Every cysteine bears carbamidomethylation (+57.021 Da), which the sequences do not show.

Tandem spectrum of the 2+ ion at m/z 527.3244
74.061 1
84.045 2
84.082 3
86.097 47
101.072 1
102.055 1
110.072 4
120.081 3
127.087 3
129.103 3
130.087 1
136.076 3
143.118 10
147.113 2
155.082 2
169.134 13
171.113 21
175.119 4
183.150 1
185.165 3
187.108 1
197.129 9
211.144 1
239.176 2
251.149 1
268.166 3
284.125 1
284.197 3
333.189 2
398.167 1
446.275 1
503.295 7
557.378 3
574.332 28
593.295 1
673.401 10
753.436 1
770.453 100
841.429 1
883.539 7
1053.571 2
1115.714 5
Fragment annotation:
ion	m/z
y1 +R	175.119
y3 +GT	333.189
y4 +L	446.275
y5 +G	503.295
y6 +A	574.332
y7 +V	673.401
y8 +P	770.453
y9 +I	883.539
b2 +AV	171.113
b3 +I	284.197
a2	143.118
internal PV-CO	169.134
internal IP-CO	183.150
internal PV	197.129
internal IP	211.144
internal PVA	268.166
T immonium	74.061
L/I immonium	86.097
Peptide candidates: {"AVIPVAGLGTR": "99%"}
Chemical formula: C47H84N14O13
Calculated mass: 1052.6342 Da
Explained intensity: 84%
Cleavages seen: 8 of 10
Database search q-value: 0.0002
Precursor neutral mass: 1052.634 Da
Stretches of unproven order: A1-V2, G9-T10

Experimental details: Taxon: Enterobacter cloacae. Conditions of this sample: strain: ATCC 23355; material: cell lysate; extract: streptavidin enrichment of click-labelled proteins. Protease used: trypsin. Analysis was carried out on Q Exactive Plus. Fragment peaks have been charge-reduced to 1+ wherever their charge could be determined.